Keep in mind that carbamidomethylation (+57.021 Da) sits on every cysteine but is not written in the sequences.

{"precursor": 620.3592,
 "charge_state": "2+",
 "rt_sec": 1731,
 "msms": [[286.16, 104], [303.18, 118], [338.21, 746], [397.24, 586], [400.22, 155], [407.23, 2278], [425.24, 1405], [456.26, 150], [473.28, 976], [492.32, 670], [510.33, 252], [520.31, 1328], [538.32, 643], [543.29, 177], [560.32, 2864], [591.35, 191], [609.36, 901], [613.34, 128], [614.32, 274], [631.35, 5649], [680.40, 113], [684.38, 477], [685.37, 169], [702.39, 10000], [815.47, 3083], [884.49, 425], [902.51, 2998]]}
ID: [-17.0265]-QLLSLAASGLQR
Certainty: 99%
Mods: cyclisation to pyroglutamate on the N-terminus
Calculated mass: 1238.6983 Da
Matched intensity: 97%
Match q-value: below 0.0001
Matched peaks: y2 (303.18), b3 (338.21), a4 (397.24), b4-H2O (407.23), b4 (425.24), y4-NH3 (456.26), y4 (473.28), a5 (510.33), b5-H2O (520.31), b5 (538.32), y5-NH3 (543.29), y5 (560.32), b6-H2O (591.35), b6 (609.36), y6-H2O (613.34), y6-NH3 (614.32), y6 (631.35), b7 (680.40), y7-H2O (684.38), y7-NH3 (685.37), y7 (702.39), y8 (815.47), y9-H2O (884.49), y9 (902.51)

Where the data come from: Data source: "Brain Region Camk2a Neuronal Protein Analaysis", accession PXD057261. Biological source: Mus musculus. Recorded for this sample: extract: BONCAT-labelled protein enrichment (DBCO beads). Digestion enzyme: trypsin. The measurements were made on timsTOF Pro.